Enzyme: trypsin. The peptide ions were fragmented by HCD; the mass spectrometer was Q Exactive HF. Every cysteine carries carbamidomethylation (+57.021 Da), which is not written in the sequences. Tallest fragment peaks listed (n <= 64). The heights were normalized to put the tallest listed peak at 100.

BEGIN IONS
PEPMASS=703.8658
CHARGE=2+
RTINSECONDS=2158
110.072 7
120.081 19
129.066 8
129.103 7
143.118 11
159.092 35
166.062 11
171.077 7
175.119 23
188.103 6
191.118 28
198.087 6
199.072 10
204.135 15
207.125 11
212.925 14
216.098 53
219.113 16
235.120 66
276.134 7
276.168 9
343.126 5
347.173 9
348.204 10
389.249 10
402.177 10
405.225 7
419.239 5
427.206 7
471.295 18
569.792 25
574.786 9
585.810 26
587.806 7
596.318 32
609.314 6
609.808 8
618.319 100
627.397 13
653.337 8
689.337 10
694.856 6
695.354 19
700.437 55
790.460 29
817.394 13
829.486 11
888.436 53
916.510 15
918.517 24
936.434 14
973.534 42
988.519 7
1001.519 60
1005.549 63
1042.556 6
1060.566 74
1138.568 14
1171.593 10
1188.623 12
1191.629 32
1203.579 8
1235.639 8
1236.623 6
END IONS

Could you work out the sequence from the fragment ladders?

The neutral mass of the precursor (m/z 703.8658, 2+) is 1405.717 Da.

y ladder, starting at 19.018 for water plus a proton, read from the C-terminus:
y1 175.119: +156.101 = R
y2 276.168: +101.049 = T
y3 389.249: +113.081 = L/I
y 700.437: +311.188 = residues not identified by this step
y 829.486: +129.049 = E
y 916.510: +87.024 = S
y 973.534: +57.024 = G
y 1060.566: +87.032 = S
y 1188.623: +128.057 = Q
From the last y ion up to MH+: 218.10 = tentatively A + F, order unknown

b-ion ladder, read starting at the N-terminus, from a single proton (1.007):
b2 219.113: +218.106 = tentatively A + F, order unknown
b3 347.173: +128.060 = Q

These singly charged ions give only part of the sequence: <gap 218.106>QSGSE<gap 311.188>LTR. Each L may be isoleucine.

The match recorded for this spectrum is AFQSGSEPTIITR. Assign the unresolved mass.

Gap 218.106 -> AF (218.106)
Gap 311.188 -> PTI (311.185)
Calculated mass 1405.720 Da; observed 1405.717 Da.

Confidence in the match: confident
Marked peaks: [(175.119, "y1"), (276.168, "y2"), (389.249, "y3"), (700.437, "y6"), (829.486, "y7"), (916.510, "y8"), (973.534, "y9"), (1060.566, "y10"), (1188.623, "y11"), (219.113, "b2"), (347.173, "b3"), (1042.556, "y10-H2O"), (1171.593, "y11-NH3"), (585.810, "y11-H2O 2+"), (191.118, "a2"), (695.354, "precursor-NH3 2+"), (120.081, "Imm-F")]